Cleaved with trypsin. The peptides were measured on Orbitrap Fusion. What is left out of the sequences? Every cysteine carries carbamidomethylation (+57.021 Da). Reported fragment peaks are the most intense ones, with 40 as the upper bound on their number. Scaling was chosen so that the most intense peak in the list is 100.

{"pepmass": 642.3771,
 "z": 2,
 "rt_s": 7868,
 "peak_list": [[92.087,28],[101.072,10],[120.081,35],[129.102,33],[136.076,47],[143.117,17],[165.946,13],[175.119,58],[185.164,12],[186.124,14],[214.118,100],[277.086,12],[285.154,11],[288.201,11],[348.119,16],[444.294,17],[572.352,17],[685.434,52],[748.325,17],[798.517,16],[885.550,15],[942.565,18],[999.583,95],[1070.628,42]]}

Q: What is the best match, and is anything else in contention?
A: {"GGVAGGSIIQGVLR": "highly likely, 90%", "GGVAGGSILQGVLR": "less likely, 10%"}
Mass alone cannot separate the I and L versions.

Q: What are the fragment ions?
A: 101.072 -> imm(Q); 175.119 -> y1; 186.124 -> a3; 214.118 -> b3; 285.154 -> b4; 288.201 -> y2; 444.294 -> y4; 572.352 -> y5; 685.434 -> y6; 798.517 -> y7; 885.550 -> y8; 942.565 -> y9; 999.583 -> y10; 1070.628 -> y11